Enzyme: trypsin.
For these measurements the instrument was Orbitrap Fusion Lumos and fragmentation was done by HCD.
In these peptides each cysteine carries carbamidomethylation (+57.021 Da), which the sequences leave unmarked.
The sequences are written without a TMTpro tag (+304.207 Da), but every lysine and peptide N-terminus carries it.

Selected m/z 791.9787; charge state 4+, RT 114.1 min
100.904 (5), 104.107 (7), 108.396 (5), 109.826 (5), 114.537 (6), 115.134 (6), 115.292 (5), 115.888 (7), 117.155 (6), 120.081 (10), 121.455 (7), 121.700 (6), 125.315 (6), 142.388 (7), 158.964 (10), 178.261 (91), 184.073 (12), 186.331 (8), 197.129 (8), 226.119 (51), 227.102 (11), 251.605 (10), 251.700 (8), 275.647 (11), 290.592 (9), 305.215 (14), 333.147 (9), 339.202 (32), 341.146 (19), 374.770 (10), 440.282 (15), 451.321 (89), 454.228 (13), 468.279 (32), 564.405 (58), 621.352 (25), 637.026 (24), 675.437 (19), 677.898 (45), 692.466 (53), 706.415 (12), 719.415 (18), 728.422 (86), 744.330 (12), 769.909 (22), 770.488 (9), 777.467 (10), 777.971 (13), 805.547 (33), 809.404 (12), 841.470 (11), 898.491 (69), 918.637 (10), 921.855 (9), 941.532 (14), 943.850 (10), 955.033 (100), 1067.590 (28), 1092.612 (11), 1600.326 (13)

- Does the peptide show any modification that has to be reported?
  Negative.

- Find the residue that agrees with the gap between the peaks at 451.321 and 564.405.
  The difference is 113.084, which corresponds to leucine or isoleucine (L/I), residue mass 113.084.

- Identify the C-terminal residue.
  Lysine, i.e. K.

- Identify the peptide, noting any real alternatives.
  YPEDKITPENLPQILLQLK
Match probability: 0.99

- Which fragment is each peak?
    226.119 internal-PQ
  227.102 internal-PE
  305.215 intact tag
  339.202 internal-LPQ
  341.146 internal-PEN
  440.282 a1
  451.321 y1
  454.228 internal-PENL
  468.279 b1
  564.405 y2
  621.352 b5^2+
  675.437 y3-NH3
  677.898 b6^2+
  692.466 y3
  719.415 b7-H2O^2+
  728.422 b7^2+
  805.547 y4
  809.404 b4
  841.470 b9^2+
  898.491 b10^2+
  918.637 y5
  955.033 b11^2+
  1067.590 b13^2+

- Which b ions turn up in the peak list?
  b1, b4, b5, b6, b7, b9, b10, b11 and b13.

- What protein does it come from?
  Matrin-3 (Matr3, Q8K310), residues 128 to 146; it is shared, with other genes numbering 1.

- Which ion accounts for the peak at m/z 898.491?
  m/z 898.491 is due to b10^2+, that is, the first 10 residues (YPEDKITPEN), charge 2+.

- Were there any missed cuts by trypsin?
  Uncut after K5; total 1.